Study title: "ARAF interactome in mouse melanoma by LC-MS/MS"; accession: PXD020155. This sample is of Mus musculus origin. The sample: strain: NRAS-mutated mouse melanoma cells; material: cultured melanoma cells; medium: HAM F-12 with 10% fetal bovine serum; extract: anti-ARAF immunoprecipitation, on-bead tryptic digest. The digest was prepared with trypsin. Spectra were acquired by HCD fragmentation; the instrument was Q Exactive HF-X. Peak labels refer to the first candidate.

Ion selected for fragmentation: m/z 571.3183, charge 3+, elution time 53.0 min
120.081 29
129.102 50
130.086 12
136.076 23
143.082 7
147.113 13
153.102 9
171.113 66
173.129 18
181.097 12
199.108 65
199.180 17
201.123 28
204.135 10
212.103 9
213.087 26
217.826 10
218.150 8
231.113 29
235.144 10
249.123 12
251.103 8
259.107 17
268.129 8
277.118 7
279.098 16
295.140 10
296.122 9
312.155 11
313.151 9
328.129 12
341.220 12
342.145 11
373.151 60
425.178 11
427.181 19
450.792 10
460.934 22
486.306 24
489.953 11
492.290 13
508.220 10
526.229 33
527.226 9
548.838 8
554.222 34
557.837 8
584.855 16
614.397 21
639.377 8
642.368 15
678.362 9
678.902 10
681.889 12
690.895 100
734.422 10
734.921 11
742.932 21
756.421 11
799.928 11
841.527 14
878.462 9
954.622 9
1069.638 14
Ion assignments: 147.113: y1 | 204.135: y2 | 486.306: y5 | 614.397: y6 | 841.527: y8 | 954.622: y9 | 1069.638: y10 | 584.855: y11++ | 642.368: y12++ | 690.895: y13++ | 460.934: y13+++ | 756.421: y14++ | 799.928: y15++ | 201.123: b2 | 129.102: y1-H2O | 130.086: y1-NH3 | 235.144: y5-NH3++ | 681.889: y13-H2O++ | 526.229: b5-H2O | 173.129: a2 | 312.155: internal-PDV | 341.220: internal-LNI | 427.181: internal-PDVD
Possible peptides:
* ISMPDVDLNIKGPKGK [0.99]
Elemental formula: C75H130N20O23S | Monoisotopic mass: 1710.9338 Da | Precursor mass error: -0.4 ppm | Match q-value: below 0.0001 | Protein: AHNAK nucleoprotein (Ahnak, E9Q616) | Location: 1446-1461 | Precursor neutral mass: 1710.933 Da | Order taken from the database: N9-I10, G12-K14